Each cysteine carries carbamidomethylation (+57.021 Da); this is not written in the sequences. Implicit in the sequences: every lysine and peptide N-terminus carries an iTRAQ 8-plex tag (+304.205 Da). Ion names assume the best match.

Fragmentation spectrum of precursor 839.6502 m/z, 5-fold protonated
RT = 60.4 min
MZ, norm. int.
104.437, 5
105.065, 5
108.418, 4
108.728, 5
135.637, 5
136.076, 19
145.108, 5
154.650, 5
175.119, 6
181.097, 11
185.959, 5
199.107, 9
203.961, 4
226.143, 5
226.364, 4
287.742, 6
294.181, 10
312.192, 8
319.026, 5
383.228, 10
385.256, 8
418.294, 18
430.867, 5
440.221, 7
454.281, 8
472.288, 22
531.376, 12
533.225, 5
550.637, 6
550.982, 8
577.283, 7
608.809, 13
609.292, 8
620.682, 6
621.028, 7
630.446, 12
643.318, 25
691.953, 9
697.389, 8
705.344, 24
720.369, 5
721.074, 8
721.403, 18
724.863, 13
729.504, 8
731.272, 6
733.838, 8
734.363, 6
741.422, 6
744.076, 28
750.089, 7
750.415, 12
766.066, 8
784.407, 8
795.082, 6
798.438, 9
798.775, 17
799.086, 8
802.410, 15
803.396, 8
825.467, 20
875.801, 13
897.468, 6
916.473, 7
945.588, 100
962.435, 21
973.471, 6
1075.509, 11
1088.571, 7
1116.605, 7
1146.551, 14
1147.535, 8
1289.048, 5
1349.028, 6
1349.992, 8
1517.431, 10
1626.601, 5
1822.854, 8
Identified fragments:
  175.12 y1 +R
  385.26 y3 +PL
  472.29 y4 +S
  802.41 y7 +NTD
  962.44 y8 +C
  1075.51 y9 +L
  1146.55 y10 +A
  418.29 b1 +L
  531.38 b2 +L
  630.45 b3 +V
  729.50 b4 +V
  945.59 b6 +TD
  825.47 b12++
  550.64 b12+++
  620.68 b14+++ +PL
  697.39 b16+++ +TE
  721.07 b17+++ +A
  750.09 b18+++ +S
  454.28 y4-H2O
  784.41 y7-H2O
  720.37 y13-H2O++
  181.10 internal PT-H2O
  199.11 internal PT
  294.18 internal PLT-H2O
  312.19 internal PLT
  383.23 internal PTIA
  440.22 internal DPRA
  577.28 internal PRADH
  705.34 internal PRADHQ
  136.08 Imm-Y
  721.40 b17+++ isotope
  750.42 b18+++ isotope
  1147.54 y10 isotope
Ranking:
#1 LLVVTDPRADHQPLTEASYVNLPTIALCNTDSPLR [0.99]
Modified residues: only the fixed ones | Molecular formula: C177[13C]7H301N50[15N]O58S | Calculated monoisotopic mass: 4193.2097 Da | Precursor error: +1.2 ppm | Explained intensity: 57% | Bond coverage: 17 of 34 | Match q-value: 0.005 | Precursor neutral mass: 4193.215 Da

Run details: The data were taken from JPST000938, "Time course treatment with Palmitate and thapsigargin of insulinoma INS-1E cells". The biological material was derived from Rattus rattus. Digestion of the proteins employed trypsin. Instrument: LTQ Orbitrap Velos (fragmentation by HCD).